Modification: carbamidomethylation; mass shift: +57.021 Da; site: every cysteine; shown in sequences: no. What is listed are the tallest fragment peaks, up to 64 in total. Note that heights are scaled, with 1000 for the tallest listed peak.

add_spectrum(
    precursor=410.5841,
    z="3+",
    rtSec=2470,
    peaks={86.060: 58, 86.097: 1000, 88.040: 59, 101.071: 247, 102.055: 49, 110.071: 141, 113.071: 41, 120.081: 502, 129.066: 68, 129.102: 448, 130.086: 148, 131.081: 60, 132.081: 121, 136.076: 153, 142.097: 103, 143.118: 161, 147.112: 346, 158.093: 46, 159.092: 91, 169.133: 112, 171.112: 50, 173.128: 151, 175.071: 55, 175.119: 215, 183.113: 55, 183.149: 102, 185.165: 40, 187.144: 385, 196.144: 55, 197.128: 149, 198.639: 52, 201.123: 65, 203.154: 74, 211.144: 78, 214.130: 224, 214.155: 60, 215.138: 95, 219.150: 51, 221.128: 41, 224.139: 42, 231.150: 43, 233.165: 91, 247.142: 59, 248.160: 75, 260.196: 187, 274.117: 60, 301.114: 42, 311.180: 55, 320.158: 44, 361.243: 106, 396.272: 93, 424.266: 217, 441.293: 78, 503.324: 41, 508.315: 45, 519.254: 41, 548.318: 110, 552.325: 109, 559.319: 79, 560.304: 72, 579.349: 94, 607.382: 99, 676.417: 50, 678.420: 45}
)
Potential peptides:
  RGPLQVAFTIK (secure)
Mods: none | Calculated monoisotopic mass: 1228.7292 Da | Error: +1.0 ppm | Explained intensity: 49% | Order taken from the database: R1-G2
Assignments:
- imm. L/I, 86.097
- imm. F, 120.081
- y1-H2O+, 129.102
- y1+, 147.112
- imm. Q, 101.071
- b2+, 214.130
- b4+, 424.266
- y2+, 260.196
- y1-NH3+, 130.086
- b5+, 552.325
- y3+, 361.243
- y5+, 579.349
- a4+, 396.272
- b3+, 311.180
- y4+, 508.315
- y6+, 678.420
- internal AFT, 320.158

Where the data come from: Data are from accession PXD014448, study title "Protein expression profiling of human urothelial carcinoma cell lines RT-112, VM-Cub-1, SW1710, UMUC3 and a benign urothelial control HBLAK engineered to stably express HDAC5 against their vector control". The biological source of the sample is Homo sapiens. The sample: strain: VM-CUB-1; material: cultured cells; genotype: empty vector control; health: urothelial carcinoma; medium: DMEM GlutaMAX with 10% fetal calf serum. Peptides were generated by digestion with trypsin. Which instrument and fragmentation? Q Exactive and HCD.